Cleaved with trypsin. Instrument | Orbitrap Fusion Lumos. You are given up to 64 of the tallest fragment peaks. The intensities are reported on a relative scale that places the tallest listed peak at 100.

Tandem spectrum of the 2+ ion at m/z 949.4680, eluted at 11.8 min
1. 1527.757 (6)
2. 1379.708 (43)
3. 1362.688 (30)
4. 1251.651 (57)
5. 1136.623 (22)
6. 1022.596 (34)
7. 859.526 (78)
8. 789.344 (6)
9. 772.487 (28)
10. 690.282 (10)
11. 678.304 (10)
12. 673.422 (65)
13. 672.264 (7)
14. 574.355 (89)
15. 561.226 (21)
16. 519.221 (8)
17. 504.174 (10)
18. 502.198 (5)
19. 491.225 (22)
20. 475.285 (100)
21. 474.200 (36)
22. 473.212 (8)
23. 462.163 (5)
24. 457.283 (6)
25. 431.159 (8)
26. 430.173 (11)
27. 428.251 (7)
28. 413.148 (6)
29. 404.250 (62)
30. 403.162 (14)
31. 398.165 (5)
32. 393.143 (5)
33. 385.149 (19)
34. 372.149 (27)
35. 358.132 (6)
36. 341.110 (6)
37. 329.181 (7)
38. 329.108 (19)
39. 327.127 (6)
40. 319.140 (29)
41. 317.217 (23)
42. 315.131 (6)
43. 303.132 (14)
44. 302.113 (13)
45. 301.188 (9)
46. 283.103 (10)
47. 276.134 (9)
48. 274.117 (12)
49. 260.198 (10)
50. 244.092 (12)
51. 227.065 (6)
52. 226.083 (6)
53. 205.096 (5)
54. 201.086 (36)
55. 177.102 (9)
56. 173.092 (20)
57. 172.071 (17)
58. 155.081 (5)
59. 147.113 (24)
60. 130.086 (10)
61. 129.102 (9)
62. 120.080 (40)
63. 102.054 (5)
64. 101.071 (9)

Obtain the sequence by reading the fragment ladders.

Precursor (2+) at m/z 949.4680: neutral mass 1896.921 Da.

Here is the y series, read from the C-terminus and starting from water plus a proton (19.018):
y1 147.113: +128.095 = K
y2 260.198: +113.085 = L/I
y3 317.217: +57.019 = G
y4 404.250: +87.033 = S
y5 475.285: +71.035 = A
y6 574.355: +99.070 = V
y7 673.422: +99.067 = V
y8 772.487: +99.065 = V
y9 859.526: +87.039 = S
y10 1022.596: +163.070 = Y
y11 1136.623: +114.027 = N
y12 1251.651: +115.028 = D
y13 1379.708: +128.057 = Q
Intact peptide (MH+) less the final y ion: 518.22 = a gap, left open

b series, reading in from the N-terminus, initial value a proton (1.007):
b2 201.086: +200.079 = a gap that could be A + E
b3 315.131: +114.045 = N
b4 372.149: +57.018 = G
b5 519.221: +147.072 = F

Putting the steps together: [200.079]NGFQDNYSVVVASGLK. This is not a full sequence. Read L as L or I.

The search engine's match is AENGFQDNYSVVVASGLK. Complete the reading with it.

Gap 200.079 -> AE (200.080)
Total: 1896.922 Da calculated, 1896.921 Da from the precursor.

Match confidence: 99%
Ions assigned:
147.113,y1
260.198,y2
317.217,y3
404.250,y4
475.285,y5
574.355,y6
673.422,y7
772.487,y8
859.526,y9
1022.596,y10
1136.623,y11
1251.651,y12
1379.708,y13
201.086,b2
315.131,b3
372.149,b4
519.221,b5
129.102,y1-H2O
130.086,y1-NH3
457.283,y5-H2O
1362.688,y13-NH3
502.198,b5-NH3
173.092,a2
491.225,a5
172.071,NG internal
177.102,GF-CO internal
205.096,GF internal
226.083,EN-H2O internal
244.092,EN internal
276.134,FQ internal
319.140,NGF internal
329.181,ASGL internal
358.132,QDN internal
101.071,immonium Q
102.054,immonium E
120.080,immonium F